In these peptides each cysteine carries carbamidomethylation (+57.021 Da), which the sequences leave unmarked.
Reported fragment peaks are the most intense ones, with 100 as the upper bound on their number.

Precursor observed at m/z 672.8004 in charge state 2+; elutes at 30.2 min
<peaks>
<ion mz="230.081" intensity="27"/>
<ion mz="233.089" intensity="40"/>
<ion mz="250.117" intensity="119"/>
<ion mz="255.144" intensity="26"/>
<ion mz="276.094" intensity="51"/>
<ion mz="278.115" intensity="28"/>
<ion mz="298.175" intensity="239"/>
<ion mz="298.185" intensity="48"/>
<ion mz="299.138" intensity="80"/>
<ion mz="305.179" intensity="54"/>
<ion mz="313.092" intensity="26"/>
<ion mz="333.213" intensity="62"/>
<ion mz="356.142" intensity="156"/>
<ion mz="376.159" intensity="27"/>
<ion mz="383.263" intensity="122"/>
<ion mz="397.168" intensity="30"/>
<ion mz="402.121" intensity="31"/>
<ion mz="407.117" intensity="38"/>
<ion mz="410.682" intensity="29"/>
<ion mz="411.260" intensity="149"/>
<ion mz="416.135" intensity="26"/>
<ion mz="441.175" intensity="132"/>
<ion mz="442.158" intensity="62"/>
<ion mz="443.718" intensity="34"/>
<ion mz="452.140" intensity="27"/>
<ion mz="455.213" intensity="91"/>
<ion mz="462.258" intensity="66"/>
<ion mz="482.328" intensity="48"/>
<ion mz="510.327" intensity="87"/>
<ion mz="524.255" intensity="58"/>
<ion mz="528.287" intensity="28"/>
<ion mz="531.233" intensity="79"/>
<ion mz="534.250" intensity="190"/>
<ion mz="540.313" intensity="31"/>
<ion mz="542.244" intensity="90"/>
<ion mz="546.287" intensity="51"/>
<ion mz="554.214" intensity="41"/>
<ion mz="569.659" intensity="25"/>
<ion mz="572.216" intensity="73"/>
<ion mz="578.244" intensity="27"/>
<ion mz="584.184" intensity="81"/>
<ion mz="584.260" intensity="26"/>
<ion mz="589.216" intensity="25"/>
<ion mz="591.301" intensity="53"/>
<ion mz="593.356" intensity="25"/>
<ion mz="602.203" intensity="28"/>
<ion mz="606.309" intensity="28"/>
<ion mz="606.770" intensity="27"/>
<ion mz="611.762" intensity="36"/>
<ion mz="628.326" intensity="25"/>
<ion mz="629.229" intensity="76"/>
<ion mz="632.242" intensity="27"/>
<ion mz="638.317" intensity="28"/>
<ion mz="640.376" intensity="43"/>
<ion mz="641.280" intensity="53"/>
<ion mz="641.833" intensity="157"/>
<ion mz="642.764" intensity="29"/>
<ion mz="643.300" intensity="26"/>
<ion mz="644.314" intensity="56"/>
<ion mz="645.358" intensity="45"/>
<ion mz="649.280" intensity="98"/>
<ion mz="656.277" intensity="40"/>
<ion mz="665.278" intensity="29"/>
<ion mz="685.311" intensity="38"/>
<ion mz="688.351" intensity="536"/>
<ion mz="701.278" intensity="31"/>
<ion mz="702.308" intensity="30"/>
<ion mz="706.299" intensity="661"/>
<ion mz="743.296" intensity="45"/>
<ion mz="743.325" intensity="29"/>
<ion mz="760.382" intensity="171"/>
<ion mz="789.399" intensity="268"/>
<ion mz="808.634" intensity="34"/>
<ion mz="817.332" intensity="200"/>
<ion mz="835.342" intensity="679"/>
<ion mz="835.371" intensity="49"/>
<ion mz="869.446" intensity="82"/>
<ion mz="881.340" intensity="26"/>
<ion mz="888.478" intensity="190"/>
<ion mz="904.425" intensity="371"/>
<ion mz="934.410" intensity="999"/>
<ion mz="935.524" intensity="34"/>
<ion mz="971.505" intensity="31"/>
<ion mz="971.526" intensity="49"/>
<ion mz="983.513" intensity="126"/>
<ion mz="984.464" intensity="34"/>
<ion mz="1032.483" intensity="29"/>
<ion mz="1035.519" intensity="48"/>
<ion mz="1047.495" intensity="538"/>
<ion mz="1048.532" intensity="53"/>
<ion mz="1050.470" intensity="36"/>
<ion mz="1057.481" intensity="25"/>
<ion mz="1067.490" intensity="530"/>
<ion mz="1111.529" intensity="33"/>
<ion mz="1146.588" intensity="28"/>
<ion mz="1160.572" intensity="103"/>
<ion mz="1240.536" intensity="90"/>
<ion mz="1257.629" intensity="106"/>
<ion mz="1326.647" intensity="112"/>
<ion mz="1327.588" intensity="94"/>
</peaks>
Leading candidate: NYYDTPEEVSK
Chance of being right: 99%
Other possibilities: none
Mods: none
Elemental formula: C59H85N13O23
Calculated monoisotopic mass: 1343.5881 Da
Precursor error: -1.4 ppm
Intensity explained: 28%
Cleavages seen: 7 of 10
Precursor neutral mass: 1343.586 Da
Peak labels: 688.351 y6 | 1067.490 y9 | 904.425 y8 | 789.399 y7 | 534.250 y9^2 | 356.142 internal PEE | 441.175 b3 | 250.117 a2 | 455.213 internal PEEV | 542.244 internal PEEVS | 462.258 y4 | 333.213 y3 | 442.158 internal YYD | 591.301 y5 | 1050.470 y9-NH3 | 443.718 y8-H2O^2 | 278.115 b2 | 606.770 y10-H2O^2

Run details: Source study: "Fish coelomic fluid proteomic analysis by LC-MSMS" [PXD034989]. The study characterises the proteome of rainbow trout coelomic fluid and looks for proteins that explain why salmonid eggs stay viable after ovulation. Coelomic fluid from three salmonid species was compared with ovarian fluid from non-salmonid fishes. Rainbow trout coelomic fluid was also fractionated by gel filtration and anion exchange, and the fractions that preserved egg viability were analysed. The digestion used trypsin. Instrument of acquisition: timsTOF Pro.